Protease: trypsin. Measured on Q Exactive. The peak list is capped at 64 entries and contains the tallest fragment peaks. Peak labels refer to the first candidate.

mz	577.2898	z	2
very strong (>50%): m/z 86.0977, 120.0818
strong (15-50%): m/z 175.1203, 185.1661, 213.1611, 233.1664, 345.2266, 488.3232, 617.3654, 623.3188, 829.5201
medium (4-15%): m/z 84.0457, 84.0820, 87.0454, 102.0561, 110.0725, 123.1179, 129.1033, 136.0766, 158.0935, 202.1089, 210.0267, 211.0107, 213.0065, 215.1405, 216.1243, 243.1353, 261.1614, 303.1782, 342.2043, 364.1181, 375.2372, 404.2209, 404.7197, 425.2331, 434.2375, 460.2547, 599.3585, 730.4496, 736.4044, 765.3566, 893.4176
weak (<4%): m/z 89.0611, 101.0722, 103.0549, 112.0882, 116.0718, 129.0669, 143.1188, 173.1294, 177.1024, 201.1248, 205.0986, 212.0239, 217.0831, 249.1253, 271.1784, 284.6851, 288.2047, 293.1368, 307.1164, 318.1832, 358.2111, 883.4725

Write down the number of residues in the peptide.
10 residues.

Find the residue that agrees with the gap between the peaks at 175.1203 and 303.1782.
gap=128.0579; residue=glutamine (Q); residue mass=128.0586

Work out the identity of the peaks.
y1 +R = 175.12, y2 +Q = 303.18, y6 = 765.36, y8 +GA = 893.42, b2 +LF = 261.16, b3 +G = 318.18, y1-NH3 = 158.09, a2 = 233.17, imm. E-H2O = 84.05, imm. L/I = 86.10, imm. Q = 101.07, imm. E = 102.06, imm. R-NH3 = 112.09, imm. F = 120.08

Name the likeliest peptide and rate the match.
LFGAGFEEQR
Match probability: 0.95

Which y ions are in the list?
y1, y2, y6 and y8.

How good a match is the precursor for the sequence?
Calculation gives m/z 577.2855, hence an error of +7.5 ppm.